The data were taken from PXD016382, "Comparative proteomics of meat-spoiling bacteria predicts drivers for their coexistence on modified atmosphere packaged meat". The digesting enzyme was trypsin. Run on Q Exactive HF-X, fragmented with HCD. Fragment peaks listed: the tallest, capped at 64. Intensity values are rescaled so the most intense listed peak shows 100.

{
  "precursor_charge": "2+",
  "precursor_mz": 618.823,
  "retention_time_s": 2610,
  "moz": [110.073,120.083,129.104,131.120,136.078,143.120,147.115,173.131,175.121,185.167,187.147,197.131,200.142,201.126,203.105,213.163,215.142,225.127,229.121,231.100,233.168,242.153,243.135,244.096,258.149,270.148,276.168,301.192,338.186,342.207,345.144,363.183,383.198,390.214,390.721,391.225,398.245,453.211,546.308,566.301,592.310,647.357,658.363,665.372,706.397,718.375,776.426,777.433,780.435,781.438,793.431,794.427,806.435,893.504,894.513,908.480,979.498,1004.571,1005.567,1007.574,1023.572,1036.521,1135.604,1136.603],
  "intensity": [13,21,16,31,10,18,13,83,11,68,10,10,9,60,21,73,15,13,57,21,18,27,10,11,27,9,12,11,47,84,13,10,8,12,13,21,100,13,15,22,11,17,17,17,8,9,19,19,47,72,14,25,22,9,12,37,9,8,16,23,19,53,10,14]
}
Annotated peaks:
175.12,y1 +R
338.19,y2 +Y
453.21,y3 +D
566.30,y4 +I
665.37,y5 +V
793.43,y6 +Q
979.50,y8 +AD
1036.52,y9 +G
201.13,b2 +SL
258.15,b3 +G
647.36,y5-H2O
173.13,a2
242.15,int LGA
244.10,int GAD
136.08,Imm-Y
Possible identities:
1. SLGADQVIDYR, probability 0.99
PTMs: none | Elemental formula: C53H85N15O19 | Theoretical neutral mass: 1235.6146 Da | Share of listed intensity explained: 27% | Cleavages seen: 8 of 10 | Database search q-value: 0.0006